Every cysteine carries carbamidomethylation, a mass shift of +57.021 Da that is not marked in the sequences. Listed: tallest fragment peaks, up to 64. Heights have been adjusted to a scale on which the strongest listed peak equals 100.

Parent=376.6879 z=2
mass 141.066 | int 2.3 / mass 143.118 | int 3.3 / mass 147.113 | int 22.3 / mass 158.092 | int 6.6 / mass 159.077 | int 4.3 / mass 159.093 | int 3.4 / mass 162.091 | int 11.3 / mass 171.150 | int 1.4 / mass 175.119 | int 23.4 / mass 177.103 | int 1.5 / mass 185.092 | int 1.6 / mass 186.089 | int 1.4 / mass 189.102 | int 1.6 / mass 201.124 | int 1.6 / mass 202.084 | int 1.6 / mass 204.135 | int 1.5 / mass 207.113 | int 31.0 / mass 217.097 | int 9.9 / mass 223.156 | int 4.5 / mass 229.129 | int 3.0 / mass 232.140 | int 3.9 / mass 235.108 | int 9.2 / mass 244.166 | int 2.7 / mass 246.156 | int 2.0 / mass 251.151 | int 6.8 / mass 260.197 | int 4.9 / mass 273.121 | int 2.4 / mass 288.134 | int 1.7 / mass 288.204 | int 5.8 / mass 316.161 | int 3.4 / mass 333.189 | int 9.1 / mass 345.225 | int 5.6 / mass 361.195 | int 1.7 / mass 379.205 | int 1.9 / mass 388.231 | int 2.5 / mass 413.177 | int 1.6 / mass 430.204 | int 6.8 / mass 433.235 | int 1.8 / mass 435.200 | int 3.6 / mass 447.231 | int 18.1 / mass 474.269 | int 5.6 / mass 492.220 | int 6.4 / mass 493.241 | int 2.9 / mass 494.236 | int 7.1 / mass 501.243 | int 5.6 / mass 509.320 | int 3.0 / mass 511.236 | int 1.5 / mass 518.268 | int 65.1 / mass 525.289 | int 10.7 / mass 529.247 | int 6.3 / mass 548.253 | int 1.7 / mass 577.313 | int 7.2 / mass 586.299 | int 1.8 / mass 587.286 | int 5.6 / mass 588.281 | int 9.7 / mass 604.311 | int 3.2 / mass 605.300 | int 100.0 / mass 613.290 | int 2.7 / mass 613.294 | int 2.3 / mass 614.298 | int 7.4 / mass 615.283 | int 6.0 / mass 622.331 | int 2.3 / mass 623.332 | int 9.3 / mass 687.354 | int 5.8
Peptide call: FSANSAR
Match probability: 0.99
Monoisotopic mass: 751.3613 Da | Mass error: -0.1 ppm | Matched intensity: 61% | Cleavages seen: 6 of 6 | Neutral mass: 751.361 Da | Specificity: one end was not made by the enzyme
Peak identities:
mass 141.066 | int 2.3 | ann int. SA-H2O / mass 143.118 | int 3.3 | ann ? / mass 147.113 | int 22.3 | ann ? / mass 158.092 | int 6.6 | ann y1-NH3 / mass 159.077 | int 4.3 | ann int. SA / mass 159.093 | int 3.4 | ann ? / mass 162.091 | int 11.3 | ann ? / mass 171.150 | int 1.4 | ann ? / mass 175.119 | int 23.4 | ann y1 / mass 177.103 | int 1.5 | ann ? / mass 185.092 | int 1.6 | ann ? / mass 186.089 | int 1.4 | ann int. AN / mass 189.102 | int 1.6 | ann ? / mass 201.124 | int 1.6 | ann ? / mass 202.084 | int 1.6 | ann int. NS / mass 204.135 | int 1.5 | ann ? / mass 207.113 | int 31.0 | ann a2 / mass 217.097 | int 9.9 | ann b2-H2O / mass 223.156 | int 4.5 | ann ? / mass 229.129 | int 3.0 | ann y2-NH3 / mass 232.140 | int 3.9 | ann ? / mass 235.108 | int 9.2 | ann b2 / mass 244.166 | int 2.7 | ann ? / mass 246.156 | int 2.0 | ann y2 / mass 251.151 | int 6.8 | ann ? / mass 260.197 | int 4.9 | ann ? / mass 273.121 | int 2.4 | ann int. SAN / mass 288.134 | int 1.7 | ann b3-H2O / mass 288.204 | int 5.8 | ann ? / mass 316.161 | int 3.4 | ann y3-NH3 / mass 333.189 | int 9.1 | ann y3 / mass 345.225 | int 5.6 | ann ? / mass 361.195 | int 1.7 | ann ? / mass 379.205 | int 1.9 | ann ? / mass 388.231 | int 2.5 | ann ? / mass 413.177 | int 1.6 | ann ? / mass 430.204 | int 6.8 | ann y4-NH3 / mass 433.235 | int 1.8 | ann ? / mass 435.200 | int 3.6 | ann ? / mass 447.231 | int 18.1 | ann y4 / mass 474.269 | int 5.6 | ann ? / mass 492.220 | int 6.4 | ann ? / mass 493.241 | int 2.9 | ann ? / mass 494.236 | int 7.1 | ann ? / mass 501.243 | int 5.6 | ann y5-NH3 / mass 509.320 | int 3.0 | ann ? / mass 511.236 | int 1.5 | ann ? / mass 518.268 | int 65.1 | ann y5 / mass 525.289 | int 10.7 | ann ? / mass 529.247 | int 6.3 | ann ? / mass 548.253 | int 1.7 | ann ? / mass 577.313 | int 7.2 | ann ? / mass 586.299 | int 1.8 | ann ? / mass 587.286 | int 5.6 | ann y6-H2O / mass 588.281 | int 9.7 | ann ? / mass 604.311 | int 3.2 | ann ? / mass 605.300 | int 100.0 | ann y6 / mass 613.290 | int 2.7 | ann ? / mass 613.294 | int 2.3 | ann ? / mass 614.298 | int 7.4 | ann ? / mass 615.283 | int 6.0 | ann ? / mass 622.331 | int 2.3 | ann ? / mass 623.332 | int 9.3 | ann ? / mass 687.354 | int 5.8 | ann ?

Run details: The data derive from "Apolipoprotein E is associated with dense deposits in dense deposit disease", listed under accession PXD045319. This sample is of Homo sapiens origin. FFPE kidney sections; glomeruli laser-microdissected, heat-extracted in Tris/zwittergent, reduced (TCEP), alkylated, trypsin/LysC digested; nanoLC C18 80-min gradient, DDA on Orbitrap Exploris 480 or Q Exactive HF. Recorded for this sample: material: laser-microdissected glomeruli (FFPE kidney biopsy); clinical group: dense deposit disease. Enzyme: trypsin.